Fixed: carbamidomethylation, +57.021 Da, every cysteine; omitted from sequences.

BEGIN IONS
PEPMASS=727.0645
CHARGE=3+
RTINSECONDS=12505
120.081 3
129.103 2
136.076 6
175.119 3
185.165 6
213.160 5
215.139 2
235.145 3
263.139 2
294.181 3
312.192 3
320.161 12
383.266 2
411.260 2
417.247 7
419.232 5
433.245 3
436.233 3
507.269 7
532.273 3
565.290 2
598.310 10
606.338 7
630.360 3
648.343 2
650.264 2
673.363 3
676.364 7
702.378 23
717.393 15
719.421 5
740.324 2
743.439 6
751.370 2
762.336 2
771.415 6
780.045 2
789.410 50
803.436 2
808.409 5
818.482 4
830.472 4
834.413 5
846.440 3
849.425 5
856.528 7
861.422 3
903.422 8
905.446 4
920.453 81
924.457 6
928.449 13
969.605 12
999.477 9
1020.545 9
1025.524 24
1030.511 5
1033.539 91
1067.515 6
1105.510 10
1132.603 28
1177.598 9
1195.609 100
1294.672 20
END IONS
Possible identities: {"VIVDFPTLVPVAHDSINASGK": "fairly high"}
Formula: C99H159N25O30; Calculated monoisotopic mass: 2178.1685 Da; Precursor error: +1.5 ppm; Matched intensity: 26%; Bond coverage: 6 of 20; Organism: Toxoplasma gondii; Neutral mass: 2178.172 Da; Residues whose order the peaks leave open: V1-I2, V3-F5, P6-L8, P10-A12, H13-D14, S15-K21
Peak labels:
1195.609 → y12
1294.672 → y13
928.449 → y9
598.310 → y12++
1177.598 → y12-H2O
676.364 → y7
185.165 → a2
213.160 → b2
312.192 → PTL internal
294.181 → PTL-H2O internal
120.081 → imm(F)
803.436 → y16++
411.260 → PTLV internal
129.103 → y1-H2O
Another precursor seems to contribute: GNISILLLQNGLAK, 2+, precursor 727.44. Ions: y6 630.360, y7 743.439, y8 856.528, y9 969.605

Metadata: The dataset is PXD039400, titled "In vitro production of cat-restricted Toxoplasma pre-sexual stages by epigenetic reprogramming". The study's record names Homo sapiens and Toxoplasma gondii RH. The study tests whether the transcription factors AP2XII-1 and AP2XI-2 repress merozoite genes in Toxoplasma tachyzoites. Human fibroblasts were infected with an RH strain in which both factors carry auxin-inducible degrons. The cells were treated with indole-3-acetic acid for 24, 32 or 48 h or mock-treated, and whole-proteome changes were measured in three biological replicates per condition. Conditions of this sample: strain: RH AP2XII-1 mAID / AP2XI-2 mAID; material: infected human foreskin fibroblast cells; genotype: AP2XII-1 and AP2XI-2 conditional double knockdown (auxin-inducible degron); treatment: indole-3-acetic acid (AP2 depletion); time: 48 h; medium: DMEM with 10% fetal bovine serum. Digestion enzyme: trypsin. MS/MS acquired on Q Exactive HF.